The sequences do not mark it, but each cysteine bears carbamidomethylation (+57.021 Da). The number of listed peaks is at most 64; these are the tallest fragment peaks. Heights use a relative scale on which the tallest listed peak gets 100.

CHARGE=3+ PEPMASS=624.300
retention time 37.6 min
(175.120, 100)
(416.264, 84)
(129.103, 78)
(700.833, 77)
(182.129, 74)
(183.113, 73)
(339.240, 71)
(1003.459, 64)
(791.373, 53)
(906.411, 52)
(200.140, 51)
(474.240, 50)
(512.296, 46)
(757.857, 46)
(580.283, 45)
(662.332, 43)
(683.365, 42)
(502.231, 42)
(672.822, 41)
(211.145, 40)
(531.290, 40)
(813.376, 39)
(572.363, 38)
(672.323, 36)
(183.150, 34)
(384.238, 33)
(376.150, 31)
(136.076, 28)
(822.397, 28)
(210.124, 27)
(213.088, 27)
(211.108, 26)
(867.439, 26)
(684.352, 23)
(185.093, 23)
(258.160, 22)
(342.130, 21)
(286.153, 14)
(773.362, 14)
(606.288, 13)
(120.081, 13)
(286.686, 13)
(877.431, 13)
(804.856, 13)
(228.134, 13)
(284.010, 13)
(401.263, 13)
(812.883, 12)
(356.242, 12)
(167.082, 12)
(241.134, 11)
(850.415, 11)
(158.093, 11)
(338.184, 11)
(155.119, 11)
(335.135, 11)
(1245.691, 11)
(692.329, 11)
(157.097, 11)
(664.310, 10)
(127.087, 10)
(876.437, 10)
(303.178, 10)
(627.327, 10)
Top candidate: QVQNGPSPDEMDIQRR isolated at M+1
Probability correct: 0.85
Mods: none; Calculated mass: 1868.8799 Da; Intensity explained: 36%; Species: Homo sapiens; Order taken from the database: Q1-V2, P6-S7, P8-D9, E10-D12, I13-R15
Labelled peaks:
ion	m/z
y(1)-NH3	158.093
y(1)	175.120
a(2)	200.140
b(2)-H2O	210.124
b(2)-NH3	211.108
b(2)	228.134
y(4)^2+	286.686
b(3)-H2O	338.184
int PDE	342.130
y(7)^2+	474.240
y(4)	572.363
y(9)^2+	580.283
y(11)^2+	672.323
y(11)^2+ 13C	672.822
y(12)-NH3^2+	692.329
y(12)^2+	700.833
y(13)^2+	757.857
b(8)-NH3	791.373
y(14)-H2O^2+	812.883
y(14)-NH3^2+	813.376

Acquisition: Species of origin: Homo sapiens. Peptides were produced with trypsin as the protease. Fragmentation by HCD.